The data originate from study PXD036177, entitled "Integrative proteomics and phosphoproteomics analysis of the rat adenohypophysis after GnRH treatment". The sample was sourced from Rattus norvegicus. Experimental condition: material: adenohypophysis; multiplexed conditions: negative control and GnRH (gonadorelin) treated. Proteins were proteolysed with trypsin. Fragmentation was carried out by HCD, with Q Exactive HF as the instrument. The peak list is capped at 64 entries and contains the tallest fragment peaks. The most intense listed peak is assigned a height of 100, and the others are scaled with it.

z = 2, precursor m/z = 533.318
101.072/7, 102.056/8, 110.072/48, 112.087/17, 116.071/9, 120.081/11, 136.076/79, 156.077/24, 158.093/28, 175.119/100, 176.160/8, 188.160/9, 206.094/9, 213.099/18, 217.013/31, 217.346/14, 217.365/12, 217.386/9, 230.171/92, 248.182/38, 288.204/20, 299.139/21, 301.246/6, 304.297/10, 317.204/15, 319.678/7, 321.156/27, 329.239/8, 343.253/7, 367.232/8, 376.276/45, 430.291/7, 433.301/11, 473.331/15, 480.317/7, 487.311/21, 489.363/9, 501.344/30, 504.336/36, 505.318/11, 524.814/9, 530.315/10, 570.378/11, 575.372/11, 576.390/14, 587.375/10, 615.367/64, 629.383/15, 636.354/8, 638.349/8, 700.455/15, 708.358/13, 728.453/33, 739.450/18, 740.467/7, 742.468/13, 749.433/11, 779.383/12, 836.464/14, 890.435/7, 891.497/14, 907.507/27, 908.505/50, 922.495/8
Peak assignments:
175.12 y1+
636.35 y5+
749.43 y6+
317.20 b1+
430.29 b2+
487.31 b3+
615.37 b4+
728.45 b5+
158.09 y1-NH3+
321.16 y2-NH3+
587.38 a4+
700.46 a5+
101.07 Q immonium
112.09 R-NH3 immonium
136.08 Y immonium
230.17 cleaved tag
Possible sequences:
  [TMT6plex]-SLGQIYR 0.80
  [TMT6plex]-SLGQLYR 0.15
I/L variants: identical fragment masses.
Precursor neutral mass: 1064.621 Da
Looks chimeric with: [TMT6plex]-HVGDLGNVAAGK[TMT6plex], 3+, precursor 532.65. Ions: y1+ 376.28, y2+ 433.30, y3+ 504.34, y4+ 575.37, b4+ 638.35, b7+ 922.50